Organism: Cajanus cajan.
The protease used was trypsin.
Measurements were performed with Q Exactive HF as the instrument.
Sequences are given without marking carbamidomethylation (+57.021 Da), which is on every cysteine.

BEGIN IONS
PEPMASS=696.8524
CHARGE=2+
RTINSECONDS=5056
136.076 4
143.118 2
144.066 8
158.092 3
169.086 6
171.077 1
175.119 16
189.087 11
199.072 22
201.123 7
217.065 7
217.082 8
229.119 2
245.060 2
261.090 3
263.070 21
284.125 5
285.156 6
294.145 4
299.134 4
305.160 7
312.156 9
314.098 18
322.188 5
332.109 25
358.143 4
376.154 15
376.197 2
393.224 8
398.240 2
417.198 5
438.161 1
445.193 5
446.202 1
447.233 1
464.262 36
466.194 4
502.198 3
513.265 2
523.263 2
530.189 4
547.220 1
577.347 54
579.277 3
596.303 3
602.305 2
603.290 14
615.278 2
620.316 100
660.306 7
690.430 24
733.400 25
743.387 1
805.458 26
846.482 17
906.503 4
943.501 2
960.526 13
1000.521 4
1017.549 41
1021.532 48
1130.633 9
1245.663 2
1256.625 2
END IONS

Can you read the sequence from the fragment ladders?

The precursor ion at m/z 696.8524 carries charge 2+, so its neutral mass is 1391.690 Da.

y series, C-terminal end first, starting from the mass of water plus a proton (19.018):
y1 175.119: +156.101 = R
y2 322.188: +147.069 = F
y4 523.263: +201.075 = tentatively N + S, order unknown
y5 620.316: +97.053 = P
y6 733.400: +113.084 = L/I
y7 846.482: +113.082 = L/I
y8 960.526: +114.044 = N
y9 1017.549: +57.023 = G
y10 1130.633: +113.084 = L/I
y11 1245.663: +115.030 = D
From the final y ion to the whole peptide (MH+): 147.03 = M(+15.99)

Start at 1.007 (a proton) and follow the b series from the N-terminus:
b2 263.070: +262.063 = tentatively D + M(+15.99), or M + M, order unknown
b3 376.154: +113.084 = L/I
b5 547.220: +171.066 = tentatively G + N, order unknown
b6 660.306: +113.086 = L/I

Partial sequence: M[+15.9949]DLGNLLP[201.075]FR. Any L could be I.

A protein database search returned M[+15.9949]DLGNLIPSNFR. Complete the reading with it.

The gap of 201.075 is SN, calculated 201.075.
Calculated mass 1391.687 Da; observed 1391.690 Da.

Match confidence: 99%
Annotation: 158.092 (y1-NH3), 175.119 (y1), 199.072 (b2-CH4SO), 201.123 (DL-CO internal), 229.119 (DL internal), 245.060 (b2-H2O), 263.070 (b2), 285.156 (LGN internal), 299.134 (PSN internal), 305.160 (y2-NH3), 312.156 (b3-CH4SO), 322.188 (y2), 358.143 (b3-H2O), 376.154 (b3), 398.240 (LGNL internal), 446.202 (PSNF internal), 523.263 (y4), 530.189 (b5-NH3), 547.220 (b5), 596.303 (b6-CH4SO), 602.305 (y5-H2O), 603.290 (y5-NH3), 620.316 (y5), 660.306 (b6), 733.400 (y6), 846.482 (y7), 943.501 (y8-NH3), 960.526 (y8), 1000.521 (y9-NH3), 1017.549 (y9), 1130.633 (y10), 1245.663 (y11)